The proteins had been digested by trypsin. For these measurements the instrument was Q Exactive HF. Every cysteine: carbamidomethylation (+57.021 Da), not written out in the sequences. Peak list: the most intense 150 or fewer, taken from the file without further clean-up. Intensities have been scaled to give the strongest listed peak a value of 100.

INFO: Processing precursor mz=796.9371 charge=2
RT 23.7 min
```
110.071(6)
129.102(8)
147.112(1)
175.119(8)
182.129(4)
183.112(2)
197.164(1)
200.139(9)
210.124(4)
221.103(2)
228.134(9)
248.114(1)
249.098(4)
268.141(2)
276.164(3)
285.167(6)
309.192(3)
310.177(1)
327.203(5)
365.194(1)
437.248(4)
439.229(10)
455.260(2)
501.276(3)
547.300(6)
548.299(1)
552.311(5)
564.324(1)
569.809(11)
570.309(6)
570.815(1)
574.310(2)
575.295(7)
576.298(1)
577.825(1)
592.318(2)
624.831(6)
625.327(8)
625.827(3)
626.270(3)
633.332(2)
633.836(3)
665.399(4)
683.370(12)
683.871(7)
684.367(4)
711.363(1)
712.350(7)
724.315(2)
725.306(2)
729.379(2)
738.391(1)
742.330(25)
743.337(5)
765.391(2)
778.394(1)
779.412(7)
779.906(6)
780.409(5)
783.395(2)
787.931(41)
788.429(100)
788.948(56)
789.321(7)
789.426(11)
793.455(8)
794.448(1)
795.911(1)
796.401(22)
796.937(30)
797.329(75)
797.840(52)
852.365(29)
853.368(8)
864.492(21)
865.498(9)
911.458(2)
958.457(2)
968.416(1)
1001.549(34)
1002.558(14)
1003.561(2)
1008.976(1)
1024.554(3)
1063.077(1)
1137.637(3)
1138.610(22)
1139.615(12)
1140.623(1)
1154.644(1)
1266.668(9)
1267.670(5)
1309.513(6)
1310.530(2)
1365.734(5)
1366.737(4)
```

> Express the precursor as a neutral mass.
The value is 1591.860 Da, the product of (m/z − 1.00728) and 2.

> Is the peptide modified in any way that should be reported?
No, nothing to report.

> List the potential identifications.
QVVQHHAQLIYTR
Reliability: very high, 99%

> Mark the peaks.
110.07	imm H
175.12	y1
200.14	a2
210.12	b2-H2O
228.13	b2
276.16	y2
309.19	b3-H2O
310.18	b3-NH3
327.20	b3
365.19	b6^2+
437.25	b4-H2O
439.23	y3
455.26	b4
501.28	y8^2+
552.31	y4
564.32	a5
569.81	y9^2+
570.31	y9^2+ 13C
570.82	y9^2+ 13C2
574.31	b5-H2O
575.30	b5-NH3
576.30	b5-NH3 13C
577.83	b10^2+
592.32	b5
624.83	y10-H2O^2+
625.33	y10-NH3^2+
625.83	y10-NH3^2+ 13C
633.84	y10^2+
665.40	y5
683.37	y11^2+
683.87	y11^2+ 13C
684.37	y11^2+ 13C2
711.36	b6-H2O
712.35	b6-NH3
729.38	b6
783.40	b7-NH3
787.93	precursor-H2O^2+
788.43	precursor-NH3^2+
793.46	y6
796.94	precursor^2+
864.49	y7
865.50	y7 13C
911.46	b8-NH3
1001.55	y8
1002.56	y8 13C
1003.56	y8 13C2
1138.61	y9
1139.62	y9 13C
1140.62	y9 13C2
1154.64	b10
1266.67	y10
1267.67	y10 13C
1365.73	y11
1366.74	y11 13C

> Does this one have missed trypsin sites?
There are none.

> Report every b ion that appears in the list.
b2, b3, b4, b5, b6 and b10.

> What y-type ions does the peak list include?
y1, y2, y3, y4, y5, y6, y7, y8, y9, y10 and y11.